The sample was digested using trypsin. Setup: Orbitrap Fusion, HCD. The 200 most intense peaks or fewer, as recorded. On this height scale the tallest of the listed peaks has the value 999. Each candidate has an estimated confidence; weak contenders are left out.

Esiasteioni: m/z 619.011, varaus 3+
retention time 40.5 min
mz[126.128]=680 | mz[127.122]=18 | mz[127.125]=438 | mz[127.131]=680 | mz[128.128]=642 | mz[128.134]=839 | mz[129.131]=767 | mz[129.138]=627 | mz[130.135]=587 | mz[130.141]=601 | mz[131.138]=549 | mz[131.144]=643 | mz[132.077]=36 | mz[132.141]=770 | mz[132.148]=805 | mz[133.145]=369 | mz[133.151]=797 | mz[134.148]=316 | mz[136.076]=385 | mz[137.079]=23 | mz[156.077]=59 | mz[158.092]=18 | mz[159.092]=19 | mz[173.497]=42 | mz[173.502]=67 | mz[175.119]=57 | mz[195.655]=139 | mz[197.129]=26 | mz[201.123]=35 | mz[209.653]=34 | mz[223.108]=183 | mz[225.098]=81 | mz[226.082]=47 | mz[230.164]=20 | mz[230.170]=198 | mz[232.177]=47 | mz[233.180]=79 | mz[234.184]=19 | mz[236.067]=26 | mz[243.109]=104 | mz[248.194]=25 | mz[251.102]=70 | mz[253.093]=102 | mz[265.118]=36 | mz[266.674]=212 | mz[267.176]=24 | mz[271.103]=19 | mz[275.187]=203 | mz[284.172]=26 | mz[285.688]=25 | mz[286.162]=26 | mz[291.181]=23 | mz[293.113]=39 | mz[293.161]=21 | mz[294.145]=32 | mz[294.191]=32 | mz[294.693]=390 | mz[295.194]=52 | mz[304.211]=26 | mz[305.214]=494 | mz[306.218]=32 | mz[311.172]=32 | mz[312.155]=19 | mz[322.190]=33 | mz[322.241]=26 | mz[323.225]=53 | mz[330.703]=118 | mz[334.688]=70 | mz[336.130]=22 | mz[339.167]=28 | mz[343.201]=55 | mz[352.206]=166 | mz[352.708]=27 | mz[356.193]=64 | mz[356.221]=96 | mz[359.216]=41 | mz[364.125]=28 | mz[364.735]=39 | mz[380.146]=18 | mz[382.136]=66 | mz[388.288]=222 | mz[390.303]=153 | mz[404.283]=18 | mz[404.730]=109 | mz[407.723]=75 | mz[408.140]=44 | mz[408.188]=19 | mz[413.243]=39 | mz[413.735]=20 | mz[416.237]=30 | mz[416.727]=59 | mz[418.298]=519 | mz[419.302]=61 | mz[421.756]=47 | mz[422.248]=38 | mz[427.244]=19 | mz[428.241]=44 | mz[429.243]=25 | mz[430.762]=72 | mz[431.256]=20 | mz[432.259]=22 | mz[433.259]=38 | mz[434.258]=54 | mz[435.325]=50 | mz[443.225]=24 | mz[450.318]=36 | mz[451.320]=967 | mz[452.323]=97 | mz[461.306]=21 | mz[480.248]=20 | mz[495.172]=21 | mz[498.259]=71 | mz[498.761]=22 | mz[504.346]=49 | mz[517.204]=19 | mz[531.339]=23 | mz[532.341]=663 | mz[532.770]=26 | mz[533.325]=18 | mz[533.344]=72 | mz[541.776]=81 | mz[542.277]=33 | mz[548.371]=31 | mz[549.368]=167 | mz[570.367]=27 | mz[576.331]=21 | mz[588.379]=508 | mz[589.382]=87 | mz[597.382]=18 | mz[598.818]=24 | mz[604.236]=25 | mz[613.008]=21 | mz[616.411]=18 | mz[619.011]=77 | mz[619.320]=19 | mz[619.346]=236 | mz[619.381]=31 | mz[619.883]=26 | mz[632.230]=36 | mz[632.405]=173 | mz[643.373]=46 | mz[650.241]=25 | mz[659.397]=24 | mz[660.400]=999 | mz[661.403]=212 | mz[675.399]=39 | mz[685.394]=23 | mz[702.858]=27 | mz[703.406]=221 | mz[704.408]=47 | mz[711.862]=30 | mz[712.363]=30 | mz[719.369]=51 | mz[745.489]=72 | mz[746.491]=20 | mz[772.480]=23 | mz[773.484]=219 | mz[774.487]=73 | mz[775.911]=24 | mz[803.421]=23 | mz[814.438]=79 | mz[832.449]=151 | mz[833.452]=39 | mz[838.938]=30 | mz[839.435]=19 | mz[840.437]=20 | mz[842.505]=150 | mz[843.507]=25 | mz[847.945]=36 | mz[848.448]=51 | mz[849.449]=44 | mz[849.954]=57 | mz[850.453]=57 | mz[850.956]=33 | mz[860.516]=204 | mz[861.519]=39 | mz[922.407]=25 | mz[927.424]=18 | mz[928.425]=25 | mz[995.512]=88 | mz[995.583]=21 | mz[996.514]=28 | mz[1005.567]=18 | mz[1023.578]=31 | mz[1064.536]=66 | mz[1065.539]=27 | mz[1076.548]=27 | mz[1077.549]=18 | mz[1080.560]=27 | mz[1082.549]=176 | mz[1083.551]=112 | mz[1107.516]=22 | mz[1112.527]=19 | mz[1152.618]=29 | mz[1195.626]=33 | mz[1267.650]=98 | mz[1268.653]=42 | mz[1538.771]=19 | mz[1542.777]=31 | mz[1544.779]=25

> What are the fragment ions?
660.400 b3; 451.320 y1; 128.134 reporter; 132.148 reporter; 133.151 reporter; 132.141 reporter; 129.131 reporter; 127.131 reporter; 126.128 reporter; 532.341 b2; 131.144 reporter; 128.128 reporter; 129.138 reporter; 130.141 reporter; 130.135 reporter; 131.138 reporter; 418.298 b1; 588.379 y2; 305.214 whole tag; 127.125 reporter; 294.693 y2^2; 136.076 imm(Y); 133.145 reporter; 134.148 reporter; 703.406 y3; 773.484 b4; 661.403 b3 isotope; 860.516 b5; 223.108 int(SY-28); 1082.549 y6; 632.405 a3; 352.206 y3^2; 390.303 a1; 832.449 y4; 842.505 b5-18; 1083.551 y6 isotope; 243.109 int(NQ); 253.093 int(DH); 1267.650 b8; 452.323 y1 isotope; 995.512 y5; 589.382 y2 isotope; 225.098 int(DH-28); 541.776 y6^2; 814.438 y4-18; 619.011 prec^3; 407.723 y4-18^2; 774.487 b4 isotope; 533.344 b2 isotope; 745.489 a4; 498.259 y5^2; 251.102 int(SY); 1064.536 y6-18; 382.136 int(EDH); 356.193 int(NQI); 419.302 b1 isotope; 416.727 y4^2; 343.201 y3-18^2; 295.194 y2^2 isotope; 719.369 y9^2; 504.346 a2; 704.408 y3 isotope; 643.373 b3-17; 408.140 int(YED); 1268.653 b8 isotope; 861.519 b5 isotope; 293.113 int(YE); 833.452 y4 isotope; 265.118 int(YE-28); 201.123 int(IS); 542.277 y6^2 isotope; 1195.626 y7; 306.218 whole tag isotope; 1023.578 b6; 1152.618 b7; 996.514 y5 isotope; 364.125 int(EDH-18); 702.858 b9^2; 570.367 y2-18; 352.708 y3^2 isotope; 1065.539 y6-18 isotope; 532.770 y6-18^2; 843.507 b5-18 isotope; 443.225 int(NQIS); 137.079 imm(Y) isotope; 685.394 y3-18; 498.761 y5^2 isotope; 995.583 a6; 495.172 int(SYED); 613.008 prec-18^3; 746.491 a4 isotope; 380.146 int(SYE); 1005.567 b6-18; 127.122 reporter

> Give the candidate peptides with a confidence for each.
{"[+304.2071]-LNQISYEDHK[+304.2071]": 0.99}

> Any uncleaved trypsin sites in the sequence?
Zero missed sites.

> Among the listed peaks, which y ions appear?
y1, y2, y3, y4, y5, y6, y7 and y9.

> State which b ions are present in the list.
b1, b2, b3, b4, b5, b6, b7, b8 and b9.